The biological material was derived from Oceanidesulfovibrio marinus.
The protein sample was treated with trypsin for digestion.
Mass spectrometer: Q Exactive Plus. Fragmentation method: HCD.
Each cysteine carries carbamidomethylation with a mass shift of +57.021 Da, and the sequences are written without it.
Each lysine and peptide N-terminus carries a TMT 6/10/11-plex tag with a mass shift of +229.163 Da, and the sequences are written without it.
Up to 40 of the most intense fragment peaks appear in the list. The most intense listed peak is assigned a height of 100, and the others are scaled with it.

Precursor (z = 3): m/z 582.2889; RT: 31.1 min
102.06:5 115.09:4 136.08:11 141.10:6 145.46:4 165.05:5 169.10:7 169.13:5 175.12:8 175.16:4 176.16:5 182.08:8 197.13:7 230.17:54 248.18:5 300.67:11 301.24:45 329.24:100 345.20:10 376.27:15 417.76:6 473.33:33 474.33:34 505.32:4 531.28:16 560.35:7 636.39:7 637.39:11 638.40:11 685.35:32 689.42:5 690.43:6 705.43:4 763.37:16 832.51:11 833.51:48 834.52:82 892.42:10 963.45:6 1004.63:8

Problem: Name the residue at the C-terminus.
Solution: Tyrosine, i.e. Y.

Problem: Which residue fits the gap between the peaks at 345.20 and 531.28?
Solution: The gap equals 186.08 and corresponds to tryptophan (W), which has a residue mass of 186.08.

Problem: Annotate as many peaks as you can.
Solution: 182.08: y1; 763.37: y7; 892.42: y8; 963.45: y9; 345.20: b1; 531.28: b2; 685.35: b4; 102.06: imm E; 136.08: imm Y; 230.17: tag ion

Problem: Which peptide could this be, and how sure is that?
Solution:
  DWPGPAEGERPAAY	confident, 99%

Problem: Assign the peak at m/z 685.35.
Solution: m/z 685.35: b4, the first 4 residues (DWPG), charge 1+.

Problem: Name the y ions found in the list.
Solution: y1, y7, y8 and y9.